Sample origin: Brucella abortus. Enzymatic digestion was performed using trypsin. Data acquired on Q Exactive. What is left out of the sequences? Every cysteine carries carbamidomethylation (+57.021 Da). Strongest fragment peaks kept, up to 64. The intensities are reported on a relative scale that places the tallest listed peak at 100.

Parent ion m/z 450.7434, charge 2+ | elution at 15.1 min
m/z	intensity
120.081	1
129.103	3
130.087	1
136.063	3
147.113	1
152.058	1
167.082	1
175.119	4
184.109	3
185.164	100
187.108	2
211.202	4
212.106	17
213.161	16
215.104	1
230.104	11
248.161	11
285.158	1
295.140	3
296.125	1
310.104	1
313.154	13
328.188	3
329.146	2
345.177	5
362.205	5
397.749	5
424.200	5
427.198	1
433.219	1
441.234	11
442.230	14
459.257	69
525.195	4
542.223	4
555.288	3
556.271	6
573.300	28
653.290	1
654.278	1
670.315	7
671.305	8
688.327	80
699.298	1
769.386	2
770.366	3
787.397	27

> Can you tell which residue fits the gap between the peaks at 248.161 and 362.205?
The spacing comes out at 114.044. That corresponds to asparagine (N), residue mass 114.043.

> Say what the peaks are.
147.113 → y1
248.161 → y2
362.205 → y3
459.257 → y4
573.300 → y5
688.327 → y6
787.397 → y7
213.161 → b2
328.188 → b3
442.230 → b4
129.103 → y1-H2O
130.087 → y1-NH3
345.177 → y3-NH3
555.288 → y5-H2O
556.271 → y5-NH3
670.315 → y6-H2O
671.305 → y6-NH3
769.386 → y7-H2O
770.366 → y7-NH3
185.164 → a2
187.108 → int VD-CO
215.104 → int VD
295.140 → int PNT-H2O
313.154 → int PNT
329.146 → int VDN
427.198 → int NPNT

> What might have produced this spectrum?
{"LVDNPNTK": "very strong"}

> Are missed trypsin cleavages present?
None present.

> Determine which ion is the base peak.
The signal at m/z 185.164 is annotated a2: the first 2 residues (LV), charge 1+, minus CO.

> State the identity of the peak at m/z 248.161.
Identity of m/z 248.161: y2 - the last 2 residues (TK), charge 1+.